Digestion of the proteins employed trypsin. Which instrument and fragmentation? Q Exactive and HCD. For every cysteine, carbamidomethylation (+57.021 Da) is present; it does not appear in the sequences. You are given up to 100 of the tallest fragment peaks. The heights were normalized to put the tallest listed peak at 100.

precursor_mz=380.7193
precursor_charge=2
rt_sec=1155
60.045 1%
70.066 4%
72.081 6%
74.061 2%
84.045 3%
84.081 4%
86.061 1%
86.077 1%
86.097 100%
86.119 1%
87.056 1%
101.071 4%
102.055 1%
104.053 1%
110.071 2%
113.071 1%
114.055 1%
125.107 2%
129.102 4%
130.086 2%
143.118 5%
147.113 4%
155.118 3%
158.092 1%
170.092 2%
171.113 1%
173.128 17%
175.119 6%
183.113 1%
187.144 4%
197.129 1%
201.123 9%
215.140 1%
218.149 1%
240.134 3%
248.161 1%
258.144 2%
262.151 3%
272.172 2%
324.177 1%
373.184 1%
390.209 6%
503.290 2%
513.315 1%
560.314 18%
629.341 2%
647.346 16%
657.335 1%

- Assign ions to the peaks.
    60.05 imm S
  84.05 imm Q-NH3
  86.10 imm L/I
  101.07 imm Q
  143.12 internal-GL-CO
  158.09 y1-NH3
  171.11 internal-GL
  173.13 a2
  175.12 y1
  183.11 b2-H2O
  201.12 b2
  240.13 b3-H2O
  258.14 b3
  262.15 y2
  324.18 y6^2
  373.18 y3-NH3
  390.21 y3
  503.29 y4
  560.31 y5
  629.34 y6-H2O
  647.35 y6

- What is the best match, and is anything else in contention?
  LSGLQSR - firm, 99%

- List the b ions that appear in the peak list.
  b2 and b3.

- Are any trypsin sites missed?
  No.

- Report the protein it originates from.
  Retinol-binding protein 3 (Rbp3, P49194), residues 963 to 969.

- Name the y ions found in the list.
  y1, y2, y3, y4, y5 and y6.